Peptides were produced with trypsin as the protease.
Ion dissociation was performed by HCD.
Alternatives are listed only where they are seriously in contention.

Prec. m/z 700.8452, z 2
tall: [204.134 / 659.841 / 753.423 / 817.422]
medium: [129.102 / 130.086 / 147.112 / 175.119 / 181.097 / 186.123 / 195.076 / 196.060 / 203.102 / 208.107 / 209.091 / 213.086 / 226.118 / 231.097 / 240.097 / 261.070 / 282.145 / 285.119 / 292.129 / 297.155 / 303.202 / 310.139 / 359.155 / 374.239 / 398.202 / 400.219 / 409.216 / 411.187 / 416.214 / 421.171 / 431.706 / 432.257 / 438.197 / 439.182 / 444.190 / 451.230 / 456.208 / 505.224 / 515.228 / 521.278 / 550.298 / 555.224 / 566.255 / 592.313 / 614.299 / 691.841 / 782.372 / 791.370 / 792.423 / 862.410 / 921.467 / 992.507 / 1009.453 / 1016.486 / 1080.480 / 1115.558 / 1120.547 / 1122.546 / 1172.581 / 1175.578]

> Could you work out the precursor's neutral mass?
Neutral mass: 1399.676 Da; formula: (m/z − 1.00728) × 2.

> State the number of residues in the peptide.
Length: 13 residues.

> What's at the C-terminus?
Lysine (K)

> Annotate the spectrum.
* 817.422 = y(8)
* 753.423 = y(8)-CH4SO
* 204.134 = y(2)
* 691.841 = precursor-H2O++
* 231.097 = int TE
* 566.255 = b(5)-H2O
* 1080.480 = b(10)-H2O
* 129.102 = y(1)-H2O
* 209.091 = b(2)-NH3
* 310.139 = b(3)-NH3
* 303.202 = y(3)
* 515.228 = int PQAM[Oxidation]A
* 439.182 = b(4)-NH3
* 862.410 = b(8)-H2O
* 147.112 = y(1)
* 374.239 = y(4)
* 444.190 = int PQAM[Oxidation]
* 614.299 = int PQAM[Oxidation]AV
* 186.123 = y(2)-H2O
* 203.102 = int TE-CO
* 208.107 = b(2)-H2O
* 213.086 = int TE-H2O
* 456.208 = b(4)
* 226.118 = b(2)
* 297.155 = int PQA
* 592.313 = y(6)
* 521.278 = y(5)
* 359.155 = int TEQ
* 1175.578 = y(11)
* 438.197 = b(4)-H2O
* 130.086 = y(1)-NH3
* 409.216 = y(8)++
* 791.370 = b(7)-H2O

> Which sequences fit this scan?
1. QPTEQPQAM[Oxidation]AVGK (confidence 0.99)

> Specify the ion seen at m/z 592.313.
The ion y(6) gives the peak at m/z 592.313; it corresponds to the last 6 residues (AMAVGK), charge 1+.

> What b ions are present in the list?
b2 and b4.

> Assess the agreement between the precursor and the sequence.
m/z (calc) = 700.8456; error = -0.5 ppm.

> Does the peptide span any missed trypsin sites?
Missed cleavages: none.